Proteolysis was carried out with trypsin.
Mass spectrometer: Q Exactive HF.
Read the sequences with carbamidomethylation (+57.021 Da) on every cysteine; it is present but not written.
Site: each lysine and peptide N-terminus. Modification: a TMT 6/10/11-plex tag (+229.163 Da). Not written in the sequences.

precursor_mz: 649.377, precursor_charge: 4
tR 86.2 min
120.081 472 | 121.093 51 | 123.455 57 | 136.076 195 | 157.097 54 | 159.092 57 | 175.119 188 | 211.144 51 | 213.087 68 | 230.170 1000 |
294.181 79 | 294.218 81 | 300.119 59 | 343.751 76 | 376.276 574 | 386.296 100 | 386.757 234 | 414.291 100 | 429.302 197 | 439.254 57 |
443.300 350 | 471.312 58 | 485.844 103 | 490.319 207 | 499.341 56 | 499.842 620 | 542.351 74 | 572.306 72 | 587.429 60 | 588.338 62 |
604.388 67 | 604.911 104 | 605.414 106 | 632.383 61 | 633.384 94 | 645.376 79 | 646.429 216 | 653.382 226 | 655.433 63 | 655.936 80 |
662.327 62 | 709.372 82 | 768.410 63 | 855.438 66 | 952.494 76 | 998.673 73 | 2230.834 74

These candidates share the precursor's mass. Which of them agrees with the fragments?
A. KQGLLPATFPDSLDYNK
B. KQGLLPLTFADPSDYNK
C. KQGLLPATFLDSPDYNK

B: KQGLLPLTFADPSDYNK.

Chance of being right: 0.99
Peak assignments: 376.276 = y(1); 490.319 = y(2); 653.382 = y(3); 768.410 = y(4); 855.438 = y(5); 952.494 = y(6); 587.429 = b(1); 294.218 = b(1)^2; 386.757 = b(3)^2; 443.300 = b(4)^2; 998.673 = b(5); 499.842 = b(5)^2; 604.911 = b(7)^2; 655.433 = b(8)^2; 646.429 = b(8)-18^2; 211.144 = int(LP); 213.087 = int(DP); 300.119 = int(DPS); 120.081 = imm. F; 136.076 = imm. Y; 230.170 = whole tag; 605.414 = b(7)^2+i; 655.936 = b(8)^2+i